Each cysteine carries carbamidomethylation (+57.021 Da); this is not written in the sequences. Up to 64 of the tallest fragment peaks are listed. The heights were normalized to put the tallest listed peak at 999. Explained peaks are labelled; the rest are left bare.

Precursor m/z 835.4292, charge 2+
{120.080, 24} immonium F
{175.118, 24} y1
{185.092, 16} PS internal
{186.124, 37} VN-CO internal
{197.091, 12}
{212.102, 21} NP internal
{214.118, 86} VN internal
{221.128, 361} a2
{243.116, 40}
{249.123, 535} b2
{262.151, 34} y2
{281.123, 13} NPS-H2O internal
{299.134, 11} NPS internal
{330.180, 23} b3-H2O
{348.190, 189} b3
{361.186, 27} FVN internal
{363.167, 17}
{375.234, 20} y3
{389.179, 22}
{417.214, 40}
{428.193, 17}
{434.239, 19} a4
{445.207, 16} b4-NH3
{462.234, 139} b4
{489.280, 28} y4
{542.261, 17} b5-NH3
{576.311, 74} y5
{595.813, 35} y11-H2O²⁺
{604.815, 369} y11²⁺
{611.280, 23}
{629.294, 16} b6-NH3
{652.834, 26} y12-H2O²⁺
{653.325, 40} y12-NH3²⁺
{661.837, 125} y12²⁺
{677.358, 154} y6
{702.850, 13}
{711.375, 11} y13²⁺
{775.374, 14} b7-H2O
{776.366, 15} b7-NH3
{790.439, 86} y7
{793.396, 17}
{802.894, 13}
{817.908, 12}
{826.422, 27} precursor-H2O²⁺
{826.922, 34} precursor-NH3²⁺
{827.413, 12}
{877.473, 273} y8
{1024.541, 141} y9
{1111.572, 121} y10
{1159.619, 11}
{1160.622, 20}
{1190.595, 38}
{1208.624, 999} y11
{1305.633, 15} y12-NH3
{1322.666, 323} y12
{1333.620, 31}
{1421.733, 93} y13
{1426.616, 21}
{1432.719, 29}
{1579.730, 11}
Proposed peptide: TFVNPSFSLTSNLSR
Chance of being right: 99%
Competing matches: none close
Error: -2.0 ppm
Matched intensity: 92%
Neutral mass: 1668.844 Da

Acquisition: Sample conditions: run type: standard. How were the ions fragmented? By HCD. Source: synthetic peptides.